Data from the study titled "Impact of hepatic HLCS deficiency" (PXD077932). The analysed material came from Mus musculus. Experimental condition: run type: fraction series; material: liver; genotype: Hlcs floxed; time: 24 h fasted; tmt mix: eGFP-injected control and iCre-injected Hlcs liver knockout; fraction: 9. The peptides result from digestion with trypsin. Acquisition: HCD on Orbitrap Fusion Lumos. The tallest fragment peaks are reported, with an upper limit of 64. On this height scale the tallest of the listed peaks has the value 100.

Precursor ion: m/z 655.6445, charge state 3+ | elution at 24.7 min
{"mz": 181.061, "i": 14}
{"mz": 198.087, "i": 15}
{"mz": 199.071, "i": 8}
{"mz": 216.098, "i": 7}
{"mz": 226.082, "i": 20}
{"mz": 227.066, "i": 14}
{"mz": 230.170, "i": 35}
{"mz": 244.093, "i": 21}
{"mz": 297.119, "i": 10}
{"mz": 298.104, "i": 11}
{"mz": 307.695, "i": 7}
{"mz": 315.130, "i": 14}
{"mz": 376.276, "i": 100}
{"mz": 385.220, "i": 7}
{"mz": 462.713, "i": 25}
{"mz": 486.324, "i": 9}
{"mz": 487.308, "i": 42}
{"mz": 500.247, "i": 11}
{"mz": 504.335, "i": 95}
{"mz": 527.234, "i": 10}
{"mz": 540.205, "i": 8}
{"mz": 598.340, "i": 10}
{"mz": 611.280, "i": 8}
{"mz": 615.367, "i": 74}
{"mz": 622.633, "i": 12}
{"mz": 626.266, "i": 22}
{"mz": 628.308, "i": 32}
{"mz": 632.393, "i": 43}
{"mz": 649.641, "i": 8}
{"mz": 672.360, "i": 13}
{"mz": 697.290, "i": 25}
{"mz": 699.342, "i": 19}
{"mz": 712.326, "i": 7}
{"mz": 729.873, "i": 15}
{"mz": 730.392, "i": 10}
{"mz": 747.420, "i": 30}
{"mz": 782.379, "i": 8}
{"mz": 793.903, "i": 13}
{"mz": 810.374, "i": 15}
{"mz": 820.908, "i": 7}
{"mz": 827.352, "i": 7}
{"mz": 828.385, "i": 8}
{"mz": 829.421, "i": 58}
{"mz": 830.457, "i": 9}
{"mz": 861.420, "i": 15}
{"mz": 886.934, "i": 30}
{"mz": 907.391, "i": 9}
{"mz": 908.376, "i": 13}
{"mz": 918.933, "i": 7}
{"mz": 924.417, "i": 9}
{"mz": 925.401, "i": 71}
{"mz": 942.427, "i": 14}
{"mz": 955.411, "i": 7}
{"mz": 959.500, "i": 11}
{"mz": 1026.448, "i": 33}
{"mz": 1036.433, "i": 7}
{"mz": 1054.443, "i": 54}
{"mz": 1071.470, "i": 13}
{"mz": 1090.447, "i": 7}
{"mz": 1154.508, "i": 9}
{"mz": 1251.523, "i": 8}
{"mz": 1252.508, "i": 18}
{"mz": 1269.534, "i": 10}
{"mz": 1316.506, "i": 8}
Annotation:
376.276	y1
504.335	y2
632.393	y3
747.420	y4
861.420	y12²⁺
918.933	y13²⁺
244.093	b2
315.130	b3
942.427	b8
1071.470	b9
486.324	y2-H2O
487.308	y2-NH3
615.367	y3-NH3
730.392	y4-NH3
830.457	y5-CH4SO
959.500	y6-CH4SO
829.421	y12-CH4SO²⁺
886.934	y13-CH4SO²⁺
226.082	b2-H2O
227.066	b2-NH3
297.119	b3-H2O
298.104	b3-NH3
540.205	b5-H2O
697.290	b6-NH3
810.374	b7-NH3
924.417	b8-H2O
925.401	b8-NH3
462.713	b8-H2O²⁺
1054.443	b9-NH3
527.234	b9-H2O²⁺
1154.508	b10-CH4SO
1269.534	b11-CH4SO
1316.506	b11-NH3
216.098	a2
649.641	precursor-H2O³⁺
385.220	internal DRL
500.247	internal DRLD
230.170	whole tag
Rank 1: QDAQDRLDEM[Oxidation]DQQK[TMT6plex]
P(correct): 99%
Modifications: oxidation on M10 and a TMT 6/10/11-plex tag on K14
Chemical formula: C75[13C]4H130N23[15N]O32S
Mass error: +0.4 ppm
Explained intensity: 75%
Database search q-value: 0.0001
Measured neutral mass: 1963.912 Da
Residues the ladder does not order: Q4-D8